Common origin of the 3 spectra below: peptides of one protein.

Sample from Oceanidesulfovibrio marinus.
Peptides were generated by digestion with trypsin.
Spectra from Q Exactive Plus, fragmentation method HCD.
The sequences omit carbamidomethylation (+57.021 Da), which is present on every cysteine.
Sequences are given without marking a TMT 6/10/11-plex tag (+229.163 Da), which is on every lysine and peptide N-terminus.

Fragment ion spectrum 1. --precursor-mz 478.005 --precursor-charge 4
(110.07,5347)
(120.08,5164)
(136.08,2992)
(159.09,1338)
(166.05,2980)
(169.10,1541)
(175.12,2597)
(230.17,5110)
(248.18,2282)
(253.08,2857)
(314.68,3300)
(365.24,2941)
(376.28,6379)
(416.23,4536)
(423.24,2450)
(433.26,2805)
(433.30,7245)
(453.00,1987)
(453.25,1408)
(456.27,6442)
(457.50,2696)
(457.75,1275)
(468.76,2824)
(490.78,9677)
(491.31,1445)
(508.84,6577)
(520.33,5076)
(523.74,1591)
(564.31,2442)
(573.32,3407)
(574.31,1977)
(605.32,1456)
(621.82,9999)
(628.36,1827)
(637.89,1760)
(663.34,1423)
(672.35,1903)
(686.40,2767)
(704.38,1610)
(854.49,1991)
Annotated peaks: imm. F (120.08); imm. Y (136.08); tag ion (230.17); y(1) (376.28); b(3) 2+ (433.26); y(2) (433.30); b(4) 2+ (490.78); y(3) (520.33); b(5) 2+ (564.31); b(6) 2+ (621.82)
ID: DYKDFDM[Oxidation]SGK
ID confidence: 0.99

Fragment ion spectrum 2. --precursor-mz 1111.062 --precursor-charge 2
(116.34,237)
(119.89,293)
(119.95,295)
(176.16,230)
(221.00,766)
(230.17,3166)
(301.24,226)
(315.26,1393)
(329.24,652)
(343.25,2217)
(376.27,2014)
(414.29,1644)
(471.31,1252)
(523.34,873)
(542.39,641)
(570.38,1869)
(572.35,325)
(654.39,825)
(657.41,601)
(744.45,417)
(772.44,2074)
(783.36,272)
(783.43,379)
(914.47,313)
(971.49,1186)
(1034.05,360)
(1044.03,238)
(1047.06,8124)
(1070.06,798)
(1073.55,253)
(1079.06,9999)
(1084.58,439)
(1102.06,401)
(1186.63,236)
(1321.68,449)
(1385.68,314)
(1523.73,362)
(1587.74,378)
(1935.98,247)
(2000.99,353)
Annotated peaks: tag ion (230.17); a(1) (315.26); b(1) (343.25); y(1) (376.27); b(2) (414.29); b(3) (471.31); y(2) (523.34); a(4) (542.39); b(4) (570.38); y(3) (654.39); b(5) (657.41); a(6) (744.45); b(6) (772.44); y(4) (783.43); y(5) (914.47); y(6) (971.49); b(9)-CH4SO (1073.55); parent-CH4SO 2+ (1079.06); y(7) (1084.58); parent-H2O 2+ (1102.06); b(10)-CH4SO (1186.63); y(10)-CH4SO (1385.68); y(12)-CH4SO (1587.74)
ID: IAGVSDM[Oxidation]M[Oxidation]ALGMEMFK
ID confidence: 0.99

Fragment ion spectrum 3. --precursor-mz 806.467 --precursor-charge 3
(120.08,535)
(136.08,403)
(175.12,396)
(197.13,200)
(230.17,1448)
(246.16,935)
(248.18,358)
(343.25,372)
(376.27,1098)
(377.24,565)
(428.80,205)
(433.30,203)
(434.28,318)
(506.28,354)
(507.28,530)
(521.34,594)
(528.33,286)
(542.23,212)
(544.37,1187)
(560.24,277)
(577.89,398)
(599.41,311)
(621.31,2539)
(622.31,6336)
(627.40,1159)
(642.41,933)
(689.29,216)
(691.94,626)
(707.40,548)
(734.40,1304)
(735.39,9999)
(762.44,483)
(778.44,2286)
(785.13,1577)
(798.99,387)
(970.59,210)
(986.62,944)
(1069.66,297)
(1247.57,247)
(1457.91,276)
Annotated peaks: y(1) (175.12); tag ion (230.17); y(2) (246.16); b(4) 2+ (428.80); b(6) 2+ (521.34); b(7) 2+ (577.89); y(5) (621.31); b(8) 2+ (642.41); b(9) 2+ (691.94); parent-CH4SO 3+ (785.13); b(11) 2+ (798.99)
ID: KVGIGQLEVVDLSM[Oxidation]LDAR
ID confidence: 0.99

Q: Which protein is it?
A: inorganic diphosphatase (DQK91_20870, A0A6M4XCM7).

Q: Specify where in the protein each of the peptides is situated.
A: IAGVSDMMALGMEMFK (169-184), DYKDFDMSGK (201-210), KVGIGQLEVVDLSMLDAR (211-228).

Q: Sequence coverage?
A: Of 306 residues, they cover 44 (14%).